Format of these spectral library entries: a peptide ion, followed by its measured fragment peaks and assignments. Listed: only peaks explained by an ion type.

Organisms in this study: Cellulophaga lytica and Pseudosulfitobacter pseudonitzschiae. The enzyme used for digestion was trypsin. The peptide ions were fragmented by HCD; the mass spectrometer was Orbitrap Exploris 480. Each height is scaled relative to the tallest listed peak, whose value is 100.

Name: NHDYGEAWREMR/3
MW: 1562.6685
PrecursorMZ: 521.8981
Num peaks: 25
110.071 25 imm H
136.076 11 imm Y
159.092 5 imm W
175.119 11 y(1)
224.115 7 a(2)
235.083 25 b(2)-NH3
252.109 25 b(2)
306.160 19 y(2)
350.109 6 b(3)-NH3
367.137 6 b(3)
424.714 15 y(6)^2
435.202 4 y(3)
483.883 52 y(11)^3
516.222 45 p-NH3^3
517.746 15 y(8)^2
574.278 5 y(4)-NH3
599.277 66 y(9)^2
629.765 3 b(10)^2
647.783 3 y(10)-H2O^2
648.281 5 y(10)-NH3^2
656.791 100 y(10)^2
725.321 6 y(11)^2
760.357 7 y(5)-NH3
831.389 4 y(6)-NH3
1017.456 5 y(8)-NH3
Probability: 0.99

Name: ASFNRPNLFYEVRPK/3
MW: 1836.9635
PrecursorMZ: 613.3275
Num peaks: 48
120.081 85 imm F
129.102 15 y(1)-H2O
131.081 20 a(2)
136.076 27 imm Y
147.113 4 y(1)
159.076 14 b(2)
212.103 4 int PN
244.165 6 y(2)
265.118 3 int YE-CO
283.145 6 int FY-CO
288.135 3 b(3)-H2O
293.113 3 int YE
311.140 3 int FY
385.684 3 b(7)-NH3^2
394.196 8 b(7)^2
396.226 13 y(6)^2
400.263 7 y(3)
418.221 2 int FNR
450.738 13 b(8)^2
469.759 7 y(7)^2
499.336 37 y(4)
505.254 3 int SFNR
515.762 2 b(9)-NH3^2
524.272 5 b(9)^2
548.279 6 int YEVR
576.288 8 b(5)
589.650 3 y(14)^3
610.369 4 y(5)-H2O
628.378 50 y(5)
709.895 7 y(11)^2
758.410 4 y(12)-NH3^2
766.921 36 y(12)^2
770.363 3 b(7)-NH3
774.413 4 y(6)-NH3
787.385 29 b(7)
791.441 100 y(6)
797.908 3 b(13)^2
831.944 7 y(13)-NH3^2
840.455 63 y(13)^2
872.472 17 a(8)
875.463 7 y(14)-NH3^2
883.973 37 y(14)^2
900.469 40 b(8)
938.510 28 y(7)
1019.545 5 a(9)
1047.536 16 b(9)
1051.593 3 y(8)
1262.686 4 y(10)
Probability: 0.99

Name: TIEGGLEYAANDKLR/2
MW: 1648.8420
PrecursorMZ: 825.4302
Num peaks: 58
102.055 2 imm E
175.119 9 y(1)
187.072 2 int EG
187.144 100 a(2)
215.139 42 b(2)
228.135 2 int GGL
243.134 4 int IE
244.093 6 int EGG
288.203 5 y(2)
300.155 2 int IEG
326.172 2 b(3)-H2O
344.182 10 b(3)
357.177 8 int IEGG
383.193 2 b(4)-H2O
401.205 3 b(4)
416.298 19 y(3)
430.230 3 a(5)
440.214 16 b(5)-H2O
458.225 10 b(5)
475.756 3 y(8)^2
540.278 5 y(9)^2
543.316 10 a(6)
553.299 11 b(6)-H2O
571.310 5 b(6)
596.821 5 y(10)^2
625.331 9 y(11)^2
628.348 2 y(5)-NH3
644.834 2 y(12)-H2O^2
645.368 16 y(5)
653.841 31 y(12)^2
672.356 3 a(7)
682.342 8 b(7)-H2O
699.381 2 y(6)-NH3
700.353 8 b(7)
709.358 22 y(13)-H2O^2
716.406 37 y(6)
718.363 74 y(13)^2
770.421 3 y(7)-NH3
774.906 9 y(14)^2
787.443 58 y(7)
816.424 15 p-H2O^2
845.404 3 b(8)-H2O
863.419 2 b(8)
916.445 3 b(9)-H2O
933.481 4 y(8)-NH3
934.461 2 b(9)
950.507 79 y(8)
1061.539 6 y(9)-H2O
1062.529 4 y(9)-NH3
1079.549 77 y(9)
1192.635 20 y(10)
1249.654 20 y(11)
1288.657 2 y(12)-H2O
1289.652 3 y(12)-NH3
1306.676 55 y(12)
1417.708 8 y(13)-H2O
1435.720 59 y(13)
1475.737 2 b(14)
Probability: 0.99

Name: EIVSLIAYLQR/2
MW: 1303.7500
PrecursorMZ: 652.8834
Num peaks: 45
102.056 2 a(1)
136.076 1 imm Y
159.113 2 int VS-CO
169.097 4 int VS-H2O
173.128 3 int SL-CO
175.119 10 y(1)
187.108 5 int VS
201.123 4 int SL
214.155 1 int LQ-CO
215.139 65 a(2)
225.124 7 b(2)-H2O
242.150 4 int LQ
243.134 44 b(2)
282.182 9 int IVS-H2O
286.150 3 y(2)-NH3
300.193 3 int IVS
303.178 6 y(2)
314.208 2 a(3)
324.192 10 b(3)-H2O
342.203 9 b(3)
348.193 2 int IAY
382.226 2 y(6)^2
399.236 3 y(3)-NH3
411.224 23 b(4)-H2O
413.275 2 int IVSL
416.262 12 y(3)
429.234 9 b(4)
514.326 2 a(5)
524.309 11 b(5)-H2O
542.319 5 b(5)
562.297 2 y(4)-NH3
579.326 32 y(4)
633.332 2 y(5)-NH3
637.390 2 b(6)-H2O
650.362 92 y(5)
655.399 1 b(6)
746.422 2 y(6)-NH3
763.447 96 y(6)
876.531 32 y(7)
945.544 2 y(8)-H2O
946.542 2 y(8)-NH3
963.563 100 y(8)
1044.615 2 y(9)-H2O
1045.618 2 y(9)-H2O M+1
1062.631 58 y(9)
Probability: 0.99

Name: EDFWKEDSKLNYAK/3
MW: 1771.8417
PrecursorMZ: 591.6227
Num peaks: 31
102.055 19 a(1)
120.081 100 imm F
129.102 87 y(1)-H2O
130.086 21 y(1)-NH3
136.076 16 imm Y
147.113 38 y(1)
159.092 32 imm W
201.124 9 y(2)-NH3
217.080 10 a(2)
218.151 10 y(2)
227.067 11 b(2)-H2O
245.077 19 b(2)
381.214 8 y(3)
392.145 9 b(3)
412.238 53 y(7)^2
495.256 21 y(4)
510.264 12 y(12)^3
525.269 8 y(9)-H2O^2
534.274 10 y(9)^2
560.209 8 b(4)-H2O
585.619 51 p-H2O^3
598.321 40 y(10)^2
608.341 50 y(5)
691.361 29 y(11)^2
764.895 18 y(12)^2
822.408 11 y(13)^2
823.464 7 y(7)
932.381 18 b(7)-H2O
938.496 8 y(8)
950.387 13 b(7)
1067.535 16 y(9)
Probability: 0.99